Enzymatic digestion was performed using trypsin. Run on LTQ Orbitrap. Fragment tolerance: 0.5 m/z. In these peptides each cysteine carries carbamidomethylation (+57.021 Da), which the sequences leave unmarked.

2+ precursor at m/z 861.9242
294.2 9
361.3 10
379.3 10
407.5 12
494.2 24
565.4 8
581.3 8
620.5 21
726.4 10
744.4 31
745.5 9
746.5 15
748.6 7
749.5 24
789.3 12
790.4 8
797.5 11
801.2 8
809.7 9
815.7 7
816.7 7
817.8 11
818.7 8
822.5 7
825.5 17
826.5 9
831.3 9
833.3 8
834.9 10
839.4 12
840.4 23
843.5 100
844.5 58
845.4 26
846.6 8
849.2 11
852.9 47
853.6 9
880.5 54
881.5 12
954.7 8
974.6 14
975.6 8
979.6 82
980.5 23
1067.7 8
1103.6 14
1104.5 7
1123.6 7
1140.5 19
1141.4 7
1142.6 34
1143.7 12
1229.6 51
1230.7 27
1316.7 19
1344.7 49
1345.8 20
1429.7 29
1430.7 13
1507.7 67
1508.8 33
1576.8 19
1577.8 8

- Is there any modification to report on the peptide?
  None.

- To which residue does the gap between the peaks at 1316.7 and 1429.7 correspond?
  For a gap of 113.0, the match is leucine or isoleucine (L/I), with residue mass 113.1.

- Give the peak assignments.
  294.2,y(2) +FK
407.5,y(3) +L
620.5,y(5) +NV
749.5,y(6) +E
880.5,y(7) +M
979.6,y(8) +V
1142.6,y(9) +Y
1229.6,y(10) +S
1344.7,y(11) +D
1507.7,y(12) +Y
379.3,b(3) +SKY
494.2,b(4) +D
581.3,b(5) +S
744.4,b(6) +Y
843.5,b(7) +V
974.6,b(8) +M
1103.6,b(9) +E
1316.7,b(11) +NV
1429.7,b(12) +L
1576.8,b(13) +F
809.7,y(13)-H2O++
361.3,b(3)-H2O
726.4,b(6)-H2O
825.5,b(7)-H2O
852.9,precursor-H2O++
745.5,b(6) isotope
826.5,b(7)-H2O isotope
844.5,b(7) isotope
881.5,y(7) isotope
975.6,b(8) isotope
980.5,y(8) isotope
1104.5,b(9) isotope
1143.7,y(9) isotope
1230.7,y(10) isotope
1345.8,y(11) isotope
1430.7,b(12) isotope
1508.8,y(12) isotope
1577.8,b(13) isotope

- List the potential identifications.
  SKYDSYVMENVLFK
Estimated probability: 99%